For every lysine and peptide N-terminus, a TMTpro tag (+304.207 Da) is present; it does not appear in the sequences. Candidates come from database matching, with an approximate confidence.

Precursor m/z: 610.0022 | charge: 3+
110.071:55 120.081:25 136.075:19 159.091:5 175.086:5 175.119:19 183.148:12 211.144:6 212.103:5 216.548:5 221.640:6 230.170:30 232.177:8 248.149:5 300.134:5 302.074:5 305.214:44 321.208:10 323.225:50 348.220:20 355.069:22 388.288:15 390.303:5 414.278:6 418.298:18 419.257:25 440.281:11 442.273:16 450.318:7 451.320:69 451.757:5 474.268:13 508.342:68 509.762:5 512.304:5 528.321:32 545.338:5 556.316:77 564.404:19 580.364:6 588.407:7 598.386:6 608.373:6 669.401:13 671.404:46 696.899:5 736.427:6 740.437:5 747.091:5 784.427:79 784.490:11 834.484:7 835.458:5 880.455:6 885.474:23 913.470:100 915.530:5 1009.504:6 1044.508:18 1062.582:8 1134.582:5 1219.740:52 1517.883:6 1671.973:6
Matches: {"NHLDEMLYGK": 0.99}
Mods: only the fixed ones; Formula: C69[13C]14H132N16[15N]4O23S; Calculated mass: 1826.9846 Da; Mass error: +0.1 ppm; Explained intensity: 57%; Residues the ladder does not order: none
Peaks accounted for: 110.071 Imm-H; 136.075 Imm-Y; 305.214 tag ion; 419.257 b1+; 451.320 y1+; 508.342 y2+; 528.321 a2+; 556.316 b2+; 669.401 b3+; 671.404 y3+; 784.427 b4+; 784.490 y4+; 885.474 a5+; 913.470 b5+; 915.530 y5+; 1044.508 b6+

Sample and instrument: The specimen is from Mus musculus. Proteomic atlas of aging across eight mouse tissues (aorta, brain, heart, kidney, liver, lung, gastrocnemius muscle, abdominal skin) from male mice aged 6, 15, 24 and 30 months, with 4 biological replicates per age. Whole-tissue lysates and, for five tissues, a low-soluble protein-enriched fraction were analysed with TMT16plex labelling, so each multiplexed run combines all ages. The sample: strain: C57BL/6J; genotype: wild type; mixed in run: ages 6, 15, 24 and 30 months. Proteins were proteolysed with trypsin. Instrument | Orbitrap Fusion Lumos.